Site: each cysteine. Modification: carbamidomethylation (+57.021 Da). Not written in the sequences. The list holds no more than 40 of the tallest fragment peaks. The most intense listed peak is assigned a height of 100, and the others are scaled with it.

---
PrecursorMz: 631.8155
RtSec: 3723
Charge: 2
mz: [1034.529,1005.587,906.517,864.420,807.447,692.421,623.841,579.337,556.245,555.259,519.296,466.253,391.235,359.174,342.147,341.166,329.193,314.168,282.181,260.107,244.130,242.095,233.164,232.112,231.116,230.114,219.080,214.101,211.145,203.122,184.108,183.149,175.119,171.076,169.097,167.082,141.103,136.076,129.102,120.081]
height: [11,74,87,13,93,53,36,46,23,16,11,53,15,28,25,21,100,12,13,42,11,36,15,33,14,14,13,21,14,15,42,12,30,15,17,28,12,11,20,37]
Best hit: LPALFGCENNK
Estimated confidence: 0.45
Close rivals: VCM[Oxidation]APRSNRR (0.05)
More than one peptide fits the precursor and some of the fragments.
Measured neutral mass: 1261.616 Da
Fragment annotation under the best match: b2 (211.15); b3 (282.18); y1-H2O (129.10); y2-NH3 (244.13); a2 (183.15); imm(F) (120.08)

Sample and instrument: organism=Sporothrix sp. Extracellular vesicles were isolated from two sporotrichosis agents, Sporothrix brasiliensis and Sporothrix schenckii, grown on solid medium, and their protein cargo was characterised by label-free proteomics to find shared and species-specific components. Three biological replicates per species were run, mostly in technical duplicate. EVs lyophilized, bead-lysed in 8 M urea, reduced (DTT), alkylated (iodoacetamide), trypsin-digested, stage-tip desalted; nanoLC C18 90-min gradient on Orbitrap Exploris 480, DDA with HCD. The digestion used trypsin. Run on Orbitrap Exploris 480, fragmented with HCD.